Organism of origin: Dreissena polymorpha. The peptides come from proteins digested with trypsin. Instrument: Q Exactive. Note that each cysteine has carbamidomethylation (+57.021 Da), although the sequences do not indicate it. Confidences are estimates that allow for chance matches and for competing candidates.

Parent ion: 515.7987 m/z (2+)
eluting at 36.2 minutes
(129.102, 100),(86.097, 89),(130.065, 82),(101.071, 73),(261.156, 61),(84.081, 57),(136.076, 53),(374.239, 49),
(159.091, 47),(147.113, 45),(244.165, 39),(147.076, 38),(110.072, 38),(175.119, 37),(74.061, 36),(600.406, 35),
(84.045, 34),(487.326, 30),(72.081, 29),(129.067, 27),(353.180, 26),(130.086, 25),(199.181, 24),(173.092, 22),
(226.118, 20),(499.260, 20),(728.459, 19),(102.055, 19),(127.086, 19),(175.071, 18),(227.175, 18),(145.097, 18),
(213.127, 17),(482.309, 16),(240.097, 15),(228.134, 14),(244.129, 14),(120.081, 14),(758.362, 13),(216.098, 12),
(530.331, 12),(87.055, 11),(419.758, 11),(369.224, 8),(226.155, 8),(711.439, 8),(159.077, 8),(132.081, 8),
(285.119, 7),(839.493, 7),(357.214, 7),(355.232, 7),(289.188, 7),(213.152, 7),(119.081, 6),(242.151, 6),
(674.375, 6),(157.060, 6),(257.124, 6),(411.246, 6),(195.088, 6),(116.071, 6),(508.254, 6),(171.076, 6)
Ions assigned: 147.113 y1 | 261.156 y2 | 374.239 y3 | 487.326 y4 | 244.165 y4^2 | 600.406 y5 | 728.459 y6 | 175.071 b2 | 129.102 y1-H2O | 130.086 y1-NH3 | 244.129 y2-NH3 | 357.214 y3-NH3 | 711.439 y6-NH3 | 839.493 y7-NH3 | 157.060 b2-H2O | 285.119 b3-H2O | 147.076 a2 | 355.232 int(QLL) | 84.045 Imm-Q-NH3 | 84.081 Imm-K-NH3 | 86.097 Imm-L/I | 87.055 Imm-N | 101.071 Imm-Q
Interpretation: SSQQLLLNK 99%
Modifications: none
Elemental formula: C44H79N13O15
Calculated monoisotopic mass: 1029.5819 Da
Precursor mass error: +1.0 ppm
Matched intensity: 51%
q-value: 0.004
Species: Dreissena polymorpha
Measured neutral mass: 1029.583 Da